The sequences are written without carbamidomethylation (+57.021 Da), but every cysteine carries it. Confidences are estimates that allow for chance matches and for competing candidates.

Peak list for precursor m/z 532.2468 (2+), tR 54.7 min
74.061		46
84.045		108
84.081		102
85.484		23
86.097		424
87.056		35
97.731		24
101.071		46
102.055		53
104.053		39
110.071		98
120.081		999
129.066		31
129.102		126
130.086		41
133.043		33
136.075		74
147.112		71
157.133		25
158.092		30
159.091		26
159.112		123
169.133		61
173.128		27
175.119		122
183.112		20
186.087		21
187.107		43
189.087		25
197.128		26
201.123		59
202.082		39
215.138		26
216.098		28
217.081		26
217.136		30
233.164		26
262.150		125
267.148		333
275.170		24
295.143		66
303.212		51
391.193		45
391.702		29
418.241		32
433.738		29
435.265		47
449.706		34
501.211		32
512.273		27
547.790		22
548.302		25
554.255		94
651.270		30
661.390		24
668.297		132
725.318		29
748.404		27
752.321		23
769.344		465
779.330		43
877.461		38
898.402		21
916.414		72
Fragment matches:
120.081 → imm. F
769.344 → y6
267.148 → a2
668.297 → y5
262.150 → y2
175.119 → y1
84.045 → imm. E-H2O
554.255 → y4
136.075 → imm. Y
916.414 → y7
295.143 → b2
102.055 → imm. E
74.061 → imm. T
391.193 → y3
87.056 → imm. N
449.706 → y7-H2O++
651.270 → y5-NH3
158.092 → y1-NH3
216.098 → internal TN
217.081 → internal ES
189.087 → internal ES-CO
752.321 → y6-NH3
898.402 → y7-H2O
Peptide call: FFTNYESR (very high, 99%)
PTMs: none
Elemental formula: C49H66N12O15
Calculated mass: 1062.4771 Da
Mass error: +1.9 ppm
Bond coverage: 7 of 7
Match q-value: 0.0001
Protein match: Pyridoxine-5'-phosphate oxidase (Pnpo, Q91XF0)
Observed mass: 1062.479 Da
Order not shown by the fragments: none

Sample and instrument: The biological source of the sample is Mus musculus. Sample conditions: material: whole brain; genotype: wild type (Grb2 fl/fl control). Peptides were generated by digestion with trypsin. The spectra come from Q Exactive Plus, and fragmentation was by HCD.